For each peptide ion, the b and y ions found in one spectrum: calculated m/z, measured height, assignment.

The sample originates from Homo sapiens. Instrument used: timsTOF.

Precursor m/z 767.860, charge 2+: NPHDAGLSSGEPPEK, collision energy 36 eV
373.208 882 (y3) / 470.261 765 (y4) / 535.226 701 (b5) / 656.325 914 (y6)
705.331 287 (b7) / 792.363 999 (b8) / 830.389 531 (y8) / 936.417 457 (b10)
1000.495 446 (y10) / 1065.460 510 (b11) / 1071.532 893 (y11) / 1162.512 414 (b12)
1186.559 755 (y12)

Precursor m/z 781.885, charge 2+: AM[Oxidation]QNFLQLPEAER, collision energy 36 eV
461.181 536 (b4) / 601.294 999 (y5) / 608.250 703 (b5) / 714.378 551 (y6)
721.334 647 (b6) / 842.437 927 (y7) / 849.392 631 (b7) / 955.521 456 (y8)
962.476 440 (b8) / 1102.589 400 (y9)

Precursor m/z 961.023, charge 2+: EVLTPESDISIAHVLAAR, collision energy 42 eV
317.193 809 (y3) / 430.277 769 (y4) / 443.250 799 (b4) / 529.346 659 (y5)
666.405 999 (y6) / 737.442 999 (y7) / 850.526 619 (y8) / 871.404 669 (b8)
937.558 649 (y9) / 1050.642 979 (y10) / 1165.669 689 (y11) / 1478.796 929 (y14)

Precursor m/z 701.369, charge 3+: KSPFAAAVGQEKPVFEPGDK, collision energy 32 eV
444.727 841 (y8^2+) / 508.774 928 (y9^2+) / 607.830 959 (b12^2+) / 637.325 936 (y11^2+)
656.356 999 (b13^2+) / 665.836 739 (y12^2+) / 692.325 283 (y6) / 791.393 952 (y7)
829.457 480 (b9) / 843.946 315 (b16^2+) / 888.446 574 (y8) / 895.460 543 (y17^2+)
978.497 315 (b19^2+)

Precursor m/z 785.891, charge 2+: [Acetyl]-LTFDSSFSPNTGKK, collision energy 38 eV
257.150 999 (b2) / 404.218 637 (b3) / 433.277 460 (y4) / 519.245 610 (b4)
547.320 389 (y5) / 606.277 575 (b5) / 644.373 345 (y6) / 693.309 716 (b6)
731.405 460 (y7) / 878.473 530 (y8) / 965.505 362 (y9) / 1052.537 389 (y10)
1167.564 256 (y11) / 1314.632 530 (y12)

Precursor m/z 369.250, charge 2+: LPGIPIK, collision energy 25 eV
260.197 351 (y2) / 268.166 663 (b3) / 357.250 999 (y3) / 381.250 559 (b4)
470.334 430 (y4) / 478.302 247 (b5) / 527.355 331 (y5) / 624.408 579 (y6)

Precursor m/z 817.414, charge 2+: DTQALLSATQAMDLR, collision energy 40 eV
217.082 607 (b2) / 345.140 965 (b3) / 416.178 749 (b4) / 529.262 790 (b5)
605.308 466 (y5) / 642.346 851 (b6) / 729.378 972 (b7) / 733.366 500 (y6)
834.414 432 (y7) / 905.451 695 (y8) / 992.483 999 (y9) / 1105.567 526 (y10)
1218.651 351 (y11) / 1289.688 391 (y12)

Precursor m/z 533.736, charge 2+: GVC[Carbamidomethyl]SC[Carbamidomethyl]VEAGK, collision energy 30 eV
275.171 349 (y3) / 317.128 152 (b3) / 404.214 297 (y4) / 503.282 430 (y5)
564.190 120 (b5) / 663.259 113 (b6) / 663.313 891 (y6) / 750.345 879 (y7)
863.339 189 (b8) / 910.376 999 (y8)

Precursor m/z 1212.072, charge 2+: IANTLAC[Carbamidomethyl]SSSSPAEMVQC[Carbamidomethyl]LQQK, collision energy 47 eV
744.371 284 (b7) / 804.403 352 (y6) / 831.403 999 (b8) / 903.472 386 (y7)
1005.467 261 (b10) / 1163.555 443 (y9) / 1331.645 443 (y11)

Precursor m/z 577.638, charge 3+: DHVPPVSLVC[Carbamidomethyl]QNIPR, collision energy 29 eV
272.172 940 (y2) / 352.162 460 (b3) / 394.198 842 (y6^2+) / 443.732 999 (y7^2+)
499.299 725 (y4) / 500.274 960 (y8^2+) / 627.357 607 (y5) / 645.336 313 (b6)
732.367 353 (b7) / 787.388 607 (y6) / 845.452 343 (b8) / 999.540 696 (y8)
1104.551 343 (b10)

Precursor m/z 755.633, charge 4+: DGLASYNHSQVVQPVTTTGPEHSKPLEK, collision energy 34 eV
286.140 313 (b3) / 357.177 177 (b4) / 444.209 265 (b5) / 486.292 380 (y4)
532.790 370 (y9^2+) / 537.236 235 (b10^2+) / 586.770 999 (b11^2+) / 636.304 411 (b12^2+)
662.349 408 (y12^2+) / 700.334 340 (b13^2+) / 701.419 217 (y6) / 712.873 431 (y13^2+)
762.407 476 (y14^2+) / 810.933 703 (y15^2+) / 838.478 289 (y7) / 874.963 299 (y16^2+)
924.497 262 (y17^2+) / 974.031 211 (y18^2+) / 1038.060 241 (y19^2+) / 1064.573 122 (y9)
1073.465 207 (b10) / 1081.576 330 (y20^2+) / 1172.533 275 (b11) / 1222.643 330 (y11)
1271.601 241 (b12) / 1399.660 102 (b13)